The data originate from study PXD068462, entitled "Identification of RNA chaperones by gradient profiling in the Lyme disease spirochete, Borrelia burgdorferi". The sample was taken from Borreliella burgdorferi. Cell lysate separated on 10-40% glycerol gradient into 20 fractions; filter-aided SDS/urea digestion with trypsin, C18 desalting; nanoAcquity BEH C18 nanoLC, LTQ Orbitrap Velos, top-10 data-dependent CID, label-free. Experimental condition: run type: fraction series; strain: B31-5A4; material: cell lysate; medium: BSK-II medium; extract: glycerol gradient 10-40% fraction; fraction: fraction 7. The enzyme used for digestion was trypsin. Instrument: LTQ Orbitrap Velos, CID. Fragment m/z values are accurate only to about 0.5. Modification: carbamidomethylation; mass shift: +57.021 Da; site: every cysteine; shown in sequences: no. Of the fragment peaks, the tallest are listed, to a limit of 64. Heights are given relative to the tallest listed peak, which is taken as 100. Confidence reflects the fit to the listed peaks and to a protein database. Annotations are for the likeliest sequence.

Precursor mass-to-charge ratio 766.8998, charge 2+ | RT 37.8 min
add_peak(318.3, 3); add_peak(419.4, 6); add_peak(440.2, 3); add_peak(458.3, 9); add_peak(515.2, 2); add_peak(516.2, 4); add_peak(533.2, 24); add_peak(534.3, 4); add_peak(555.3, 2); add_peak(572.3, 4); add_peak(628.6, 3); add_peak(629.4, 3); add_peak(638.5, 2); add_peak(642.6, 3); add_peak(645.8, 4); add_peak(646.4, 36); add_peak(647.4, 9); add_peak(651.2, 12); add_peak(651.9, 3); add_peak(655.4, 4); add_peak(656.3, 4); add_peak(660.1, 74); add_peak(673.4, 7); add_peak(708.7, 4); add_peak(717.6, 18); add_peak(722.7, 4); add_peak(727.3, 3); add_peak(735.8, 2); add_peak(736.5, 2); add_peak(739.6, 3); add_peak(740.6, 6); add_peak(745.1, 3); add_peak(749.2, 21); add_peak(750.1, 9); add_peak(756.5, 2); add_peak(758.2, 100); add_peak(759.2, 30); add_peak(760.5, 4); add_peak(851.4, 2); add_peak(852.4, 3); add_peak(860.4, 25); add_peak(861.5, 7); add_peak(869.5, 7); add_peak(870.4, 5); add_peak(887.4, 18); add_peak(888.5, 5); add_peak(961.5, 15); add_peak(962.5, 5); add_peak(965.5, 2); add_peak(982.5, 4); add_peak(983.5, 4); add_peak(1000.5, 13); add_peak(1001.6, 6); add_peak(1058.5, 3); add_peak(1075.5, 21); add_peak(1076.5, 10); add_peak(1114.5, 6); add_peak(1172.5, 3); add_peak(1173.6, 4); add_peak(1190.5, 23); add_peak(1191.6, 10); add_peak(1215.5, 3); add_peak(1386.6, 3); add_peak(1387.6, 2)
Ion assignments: y5 533.2 | y6 +I 646.4 | y8 +TI 860.4 | y9 +T 961.5 | y10 +N 1075.5 | y11 +D 1190.5 | y12++ +K 660.1 | y13++ +D 717.6 | b4 458.3 | b5 +N 572.3 | b6 +T 673.4 | b8 +TI 887.4 | b9 +I 1000.5 | b10 +N 1114.5 | b11 +T 1215.5 | b13 +GN 1386.6 | y5-H2O 515.2 | y5-NH3 516.2 | y10-NH3 1058.5 | y11-H2O 1172.5 | y11-NH3 1173.6 | b4-H2O 440.2 | b5-NH3 555.3 | b6-H2O 655.4 | b8-H2O 869.5 | b9-H2O 982.5 | b9-NH3 983.5 | precursor-H2O++ 758.2 | y5 iso1 534.3 | y6 iso1 647.4 | y8 iso1 861.5 | b8 iso1 888.5 | y9 iso1 962.5 | b9 iso1 1001.6 | y10 iso1 1076.5 | y11 iso1 1191.6 | b13 iso1 1387.6
Possible peptides:
#1 VDKDNTTIINTGNK (99%)
Elemental formula: C63H109N19O25; Explained intensity: 77%; Backbone bonds with an ion: 11 of 13; Organism: Borreliella burgdorferi; Residues the ladder does not order: T7-I8, G12-N13